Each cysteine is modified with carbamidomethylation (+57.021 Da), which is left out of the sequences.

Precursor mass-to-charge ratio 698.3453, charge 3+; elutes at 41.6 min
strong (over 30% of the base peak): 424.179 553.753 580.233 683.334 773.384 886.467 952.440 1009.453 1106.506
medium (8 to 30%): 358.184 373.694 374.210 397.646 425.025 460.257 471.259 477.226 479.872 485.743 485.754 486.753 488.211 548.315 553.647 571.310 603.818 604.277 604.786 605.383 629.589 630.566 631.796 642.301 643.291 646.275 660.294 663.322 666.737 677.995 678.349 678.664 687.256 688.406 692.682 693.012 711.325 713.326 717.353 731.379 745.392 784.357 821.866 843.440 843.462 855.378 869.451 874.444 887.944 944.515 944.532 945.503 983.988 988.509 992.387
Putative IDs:
1. YHSK(carb)TLLTPGPGDYFPEK - very weak
Assigned peaks:
* 553.753 = y10++
* 1106.506 = y10
* 773.384 = b6
* 683.334 = y5
* 1009.453 = y9
* 886.467 = b7
* 952.440 = y8
* 424.179 = int PGPGD
* 580.233 = int PGDYF
* 642.301 = b5-H2O
* 717.353 = y13++
* 869.451 = b7-NH3
* 660.294 = b5
* 855.378 = y7
* 745.392 = a6
* 887.944 = y16-H2O++
* 604.277 = y11++
* 485.754 = b8-NH3++

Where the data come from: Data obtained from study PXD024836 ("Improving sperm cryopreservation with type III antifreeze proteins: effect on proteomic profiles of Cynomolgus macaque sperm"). Recorded for this sample: organism: Macaca fascicularis; material: sperm. The digesting enzyme was trypsin. Spectrometer: timsTOF Pro.